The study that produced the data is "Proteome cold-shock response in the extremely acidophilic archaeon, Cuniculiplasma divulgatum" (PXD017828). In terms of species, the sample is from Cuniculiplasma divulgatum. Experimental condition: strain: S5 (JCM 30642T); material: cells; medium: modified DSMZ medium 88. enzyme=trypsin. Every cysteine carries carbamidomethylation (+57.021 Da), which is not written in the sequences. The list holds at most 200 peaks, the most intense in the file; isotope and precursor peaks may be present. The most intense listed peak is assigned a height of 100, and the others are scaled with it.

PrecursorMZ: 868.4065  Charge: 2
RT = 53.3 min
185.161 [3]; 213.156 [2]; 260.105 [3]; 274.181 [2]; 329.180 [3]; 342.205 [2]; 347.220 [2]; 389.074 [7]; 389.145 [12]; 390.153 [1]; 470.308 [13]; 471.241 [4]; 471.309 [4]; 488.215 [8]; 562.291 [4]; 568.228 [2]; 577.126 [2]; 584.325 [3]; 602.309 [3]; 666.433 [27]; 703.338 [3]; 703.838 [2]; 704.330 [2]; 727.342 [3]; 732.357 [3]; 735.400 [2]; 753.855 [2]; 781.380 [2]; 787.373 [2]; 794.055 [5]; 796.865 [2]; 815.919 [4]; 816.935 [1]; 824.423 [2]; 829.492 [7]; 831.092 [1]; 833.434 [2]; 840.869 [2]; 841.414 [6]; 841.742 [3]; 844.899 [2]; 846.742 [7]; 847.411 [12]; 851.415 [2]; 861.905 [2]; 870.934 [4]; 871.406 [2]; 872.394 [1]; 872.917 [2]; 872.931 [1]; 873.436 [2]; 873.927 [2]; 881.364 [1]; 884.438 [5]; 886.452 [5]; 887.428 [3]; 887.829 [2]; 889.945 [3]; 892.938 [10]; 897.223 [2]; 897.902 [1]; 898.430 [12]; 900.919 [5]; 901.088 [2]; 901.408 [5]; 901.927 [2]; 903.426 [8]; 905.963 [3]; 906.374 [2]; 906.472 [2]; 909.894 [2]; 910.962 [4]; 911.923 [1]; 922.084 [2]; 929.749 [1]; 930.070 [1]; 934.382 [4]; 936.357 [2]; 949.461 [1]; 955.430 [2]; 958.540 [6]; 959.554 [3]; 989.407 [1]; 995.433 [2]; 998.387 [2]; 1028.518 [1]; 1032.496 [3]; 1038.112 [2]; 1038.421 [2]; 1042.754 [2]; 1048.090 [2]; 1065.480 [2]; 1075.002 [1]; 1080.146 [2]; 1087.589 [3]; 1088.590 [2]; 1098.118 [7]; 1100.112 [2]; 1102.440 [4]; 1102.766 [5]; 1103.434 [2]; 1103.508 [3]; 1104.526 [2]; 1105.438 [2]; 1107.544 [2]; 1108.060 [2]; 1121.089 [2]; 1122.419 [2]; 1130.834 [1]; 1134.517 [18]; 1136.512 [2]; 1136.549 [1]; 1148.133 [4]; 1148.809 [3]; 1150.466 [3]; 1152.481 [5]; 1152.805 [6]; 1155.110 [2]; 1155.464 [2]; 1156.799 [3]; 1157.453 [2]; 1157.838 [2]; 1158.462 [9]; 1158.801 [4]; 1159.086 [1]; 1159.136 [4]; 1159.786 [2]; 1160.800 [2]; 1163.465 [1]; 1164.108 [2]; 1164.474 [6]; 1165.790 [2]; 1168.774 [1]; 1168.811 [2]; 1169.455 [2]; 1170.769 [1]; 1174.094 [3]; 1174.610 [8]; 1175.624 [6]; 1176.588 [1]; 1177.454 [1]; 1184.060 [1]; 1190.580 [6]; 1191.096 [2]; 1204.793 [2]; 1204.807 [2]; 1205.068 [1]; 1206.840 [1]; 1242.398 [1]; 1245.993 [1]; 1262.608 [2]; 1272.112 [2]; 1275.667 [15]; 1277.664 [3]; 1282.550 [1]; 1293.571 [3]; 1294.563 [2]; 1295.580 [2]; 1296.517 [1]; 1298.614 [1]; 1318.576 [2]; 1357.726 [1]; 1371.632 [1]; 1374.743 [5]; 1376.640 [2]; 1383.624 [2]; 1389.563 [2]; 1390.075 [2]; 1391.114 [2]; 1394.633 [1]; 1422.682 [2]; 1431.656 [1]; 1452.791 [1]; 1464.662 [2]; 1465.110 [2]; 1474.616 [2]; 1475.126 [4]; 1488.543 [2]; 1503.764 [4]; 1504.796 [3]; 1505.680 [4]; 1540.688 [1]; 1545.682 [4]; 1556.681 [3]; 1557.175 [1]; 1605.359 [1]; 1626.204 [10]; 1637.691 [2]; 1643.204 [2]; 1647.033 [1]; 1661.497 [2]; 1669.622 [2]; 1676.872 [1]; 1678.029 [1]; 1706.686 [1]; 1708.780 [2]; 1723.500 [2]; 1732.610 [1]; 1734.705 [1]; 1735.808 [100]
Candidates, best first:
* EALDGFASDVEPQTEK 0.60
Neutral mass: 1734.798 Da
Assignments:
prec 1735.808
b11 1134.517
y5 602.309
y10 1103.508
y9 1032.496
b7 704.330
b9 906.374